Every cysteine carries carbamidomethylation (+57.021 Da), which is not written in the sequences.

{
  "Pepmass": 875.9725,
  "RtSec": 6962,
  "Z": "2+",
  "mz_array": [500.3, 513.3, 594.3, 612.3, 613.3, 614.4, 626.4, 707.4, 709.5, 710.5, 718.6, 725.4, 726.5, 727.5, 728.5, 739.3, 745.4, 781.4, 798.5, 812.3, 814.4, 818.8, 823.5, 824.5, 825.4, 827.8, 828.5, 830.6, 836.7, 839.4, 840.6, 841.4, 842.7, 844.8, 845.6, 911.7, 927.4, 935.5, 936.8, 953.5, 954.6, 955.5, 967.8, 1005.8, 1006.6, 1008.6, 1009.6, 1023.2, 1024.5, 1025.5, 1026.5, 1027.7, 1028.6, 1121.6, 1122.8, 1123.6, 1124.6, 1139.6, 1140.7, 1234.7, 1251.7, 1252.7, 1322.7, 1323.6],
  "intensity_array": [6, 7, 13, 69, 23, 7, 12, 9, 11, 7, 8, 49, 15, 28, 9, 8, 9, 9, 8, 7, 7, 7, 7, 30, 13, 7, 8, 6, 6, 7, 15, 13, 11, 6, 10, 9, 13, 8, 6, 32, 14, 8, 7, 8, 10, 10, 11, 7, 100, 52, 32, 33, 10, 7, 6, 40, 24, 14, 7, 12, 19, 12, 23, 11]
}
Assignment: DSLLAQVAEVLPSSGHK
ID confidence: 99%
Could also be: none
Modifications: none
Molecular formula: C76H127N21O26
Precursor error: +2.5 ppm
Explained intensity: 70%
Stretches of unproven order: D1-L3, P12-K17
Interpreted peaks: 500.3 b5 | 594.3 y6-H2O | 612.3 y6 | 613.3 y6 isotope | 626.4 y12++ | 707.4 y7-H2O | 709.5 y14-H2O++ or b7-H2O | 718.6 y14++ | 725.4 y7 | 726.5 y7 isotope | 727.5 b7 | 728.5 b7 isotope | 781.4 b8-NH3 | 798.5 b8 | 824.5 y8 | 825.4 y8 isotope | 927.4 b9 | 935.5 y9-H2O | 953.5 y9 | 954.6 y9 isotope | 1006.6 y10-H2O | 1008.6 b10-H2O | 1024.5 y10 | 1025.5 y10 isotope | 1121.6 b11-H2O | 1123.6 y11 | 1124.6 y11 isotope | 1139.6 b11 | 1140.7 b11 isotope | 1234.7 y12-NH3 | 1251.7 y12 | 1252.7 y12 isotope | 1322.7 y13

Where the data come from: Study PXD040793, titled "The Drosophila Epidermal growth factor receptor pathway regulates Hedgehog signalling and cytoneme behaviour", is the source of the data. The sample was sourced from Drosophila melanogaster. The sample: material: whole larvae; genotype: act-Gal4, Gal80ts > UAS-Ihog-RFP; treatment: RFP-Trap pull-down of Ihog-RFP; time: 18 h transgene expression; extract: RFP-Trap immunoprecipitate. Proteins were proteolysed with trypsin. Acquired on LTQ Orbitrap Velos with CID. Fragment tolerance: 0.5 m/z.